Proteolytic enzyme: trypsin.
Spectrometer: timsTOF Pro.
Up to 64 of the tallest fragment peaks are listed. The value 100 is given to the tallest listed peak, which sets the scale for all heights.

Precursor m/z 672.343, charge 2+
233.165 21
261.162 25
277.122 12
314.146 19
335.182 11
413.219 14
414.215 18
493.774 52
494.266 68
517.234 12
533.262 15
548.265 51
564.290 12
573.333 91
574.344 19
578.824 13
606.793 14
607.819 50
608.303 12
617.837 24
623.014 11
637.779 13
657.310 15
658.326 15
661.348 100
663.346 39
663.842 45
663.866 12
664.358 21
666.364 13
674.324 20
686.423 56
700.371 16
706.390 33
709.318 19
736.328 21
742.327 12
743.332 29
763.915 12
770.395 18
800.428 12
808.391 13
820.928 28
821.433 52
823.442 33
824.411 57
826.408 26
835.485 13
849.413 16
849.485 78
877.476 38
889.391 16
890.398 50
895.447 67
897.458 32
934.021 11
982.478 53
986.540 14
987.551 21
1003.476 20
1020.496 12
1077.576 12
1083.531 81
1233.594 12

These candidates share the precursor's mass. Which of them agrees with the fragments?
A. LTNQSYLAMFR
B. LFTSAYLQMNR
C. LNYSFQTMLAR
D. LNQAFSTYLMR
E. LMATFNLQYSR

Answer: B
Matching b and y ions: 1 for A, 7 for B, 0 for C, 1 for D and 2 for E.

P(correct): 0.99
Fragment ions: a2 = 233.17 | b2 = 261.16 | y9-H2O 2+ = 533.26 | y4 = 548.27 | y10-H2O 2+ = 606.79 | y5 = 661.35 | precursor-H2O 2+ = 663.35 | precursor-NH3 2+ = 663.84 | y6 = 824.41 | y7 = 895.45 | y8 = 982.48 | y9 = 1083.53